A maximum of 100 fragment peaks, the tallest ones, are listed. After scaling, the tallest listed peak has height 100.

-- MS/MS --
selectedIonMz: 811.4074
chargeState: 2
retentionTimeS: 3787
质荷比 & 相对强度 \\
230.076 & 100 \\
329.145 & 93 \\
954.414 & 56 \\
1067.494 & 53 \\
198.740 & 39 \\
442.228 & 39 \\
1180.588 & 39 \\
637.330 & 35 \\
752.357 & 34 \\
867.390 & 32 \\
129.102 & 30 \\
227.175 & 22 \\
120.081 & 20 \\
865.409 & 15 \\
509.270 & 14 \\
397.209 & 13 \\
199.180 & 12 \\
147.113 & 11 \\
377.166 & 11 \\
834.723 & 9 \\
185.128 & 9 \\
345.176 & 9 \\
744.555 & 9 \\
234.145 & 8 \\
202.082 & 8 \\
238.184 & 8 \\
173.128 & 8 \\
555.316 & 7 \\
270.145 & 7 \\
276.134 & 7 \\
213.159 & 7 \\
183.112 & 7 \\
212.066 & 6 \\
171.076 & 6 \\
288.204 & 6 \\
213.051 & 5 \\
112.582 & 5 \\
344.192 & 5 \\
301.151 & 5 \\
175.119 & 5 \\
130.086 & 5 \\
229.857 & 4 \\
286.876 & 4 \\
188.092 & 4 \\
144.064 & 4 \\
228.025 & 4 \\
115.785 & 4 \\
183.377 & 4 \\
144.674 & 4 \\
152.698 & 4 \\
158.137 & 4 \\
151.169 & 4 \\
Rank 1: DNVILLSN[Deamidated]DGAFQSK 99%
Modified residues: deamidation on N8; Calculated monoisotopic mass: 1620.7995 Da; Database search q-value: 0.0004; Protein's organism: Schistosoma mansoni; Residues the ladder does not order: D1-N2, G10-A11, F12-Q13
Ion assignments: 147.113 -> y1, 234.145 -> y2, 509.270 -> y4, 637.330 -> y6, 752.357 -> y7, 867.390 -> y8, 954.414 -> y9, 1067.494 -> y10, 1180.588 -> y11, 230.076 -> b2, 329.145 -> b3, 442.228 -> b4, 555.316 -> b5, 129.102 -> y1-H2O, 130.086 -> y1-NH3, 344.192 -> y3-H2O, 345.176 -> y3-NH3, 212.066 -> b2-H2O, 213.051 -> b2-NH3, 202.082 -> a2, 301.151 -> a3, 199.180 -> internal IL-CO, 213.159 -> internal VI, 227.175 -> internal IL, 276.134 -> internal FQ, 120.081 -> Imm-F

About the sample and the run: Taxon: Schistosoma mansoni. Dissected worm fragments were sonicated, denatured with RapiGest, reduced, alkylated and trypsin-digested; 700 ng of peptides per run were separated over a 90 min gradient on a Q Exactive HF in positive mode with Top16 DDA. Cleavage enzyme: trypsin. Instrument: Q Exactive HF.